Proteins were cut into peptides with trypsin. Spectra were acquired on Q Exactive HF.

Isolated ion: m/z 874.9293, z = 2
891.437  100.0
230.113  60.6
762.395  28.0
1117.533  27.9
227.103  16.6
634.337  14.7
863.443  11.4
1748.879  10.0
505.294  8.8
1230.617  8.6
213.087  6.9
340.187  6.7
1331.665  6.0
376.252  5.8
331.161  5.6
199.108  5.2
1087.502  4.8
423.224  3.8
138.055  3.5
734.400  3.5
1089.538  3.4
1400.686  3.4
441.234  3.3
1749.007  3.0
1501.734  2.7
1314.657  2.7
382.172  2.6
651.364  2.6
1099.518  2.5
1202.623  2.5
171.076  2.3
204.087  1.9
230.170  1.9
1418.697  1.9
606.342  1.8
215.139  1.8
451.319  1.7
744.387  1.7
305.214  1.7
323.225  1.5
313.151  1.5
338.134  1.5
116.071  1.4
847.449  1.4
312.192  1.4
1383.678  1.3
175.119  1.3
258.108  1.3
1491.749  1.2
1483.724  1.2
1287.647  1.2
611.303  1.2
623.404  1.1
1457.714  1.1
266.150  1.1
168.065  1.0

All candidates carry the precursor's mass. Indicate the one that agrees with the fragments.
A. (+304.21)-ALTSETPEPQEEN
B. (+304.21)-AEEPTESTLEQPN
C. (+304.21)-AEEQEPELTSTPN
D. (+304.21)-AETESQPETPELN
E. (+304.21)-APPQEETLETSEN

Option: C; peptide: (+304.21)-AEEQEPELTSTPN.

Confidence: 0.99
Peak annotations:
199.108: int TP
213.087: y2-NH3
215.139: int LT
227.103: int EP
230.113: y2
258.108: int EQ
305.214: whole tag
313.151: y3-H2O
331.161: y3
340.187: int PEL
376.252: b1
441.234: int PELT
505.294: b2
606.342: a3
634.337: b3
734.400: a4
744.387: b4-H2O
762.395: b4
863.443: a5
891.437: b5
1089.538: a7
1099.518: b7-H2O
1117.533: b7
1202.623: a8
1230.617: b8
1331.665: b9
1400.686: b10-H2O
1418.697: b10
1501.734: b11-H2O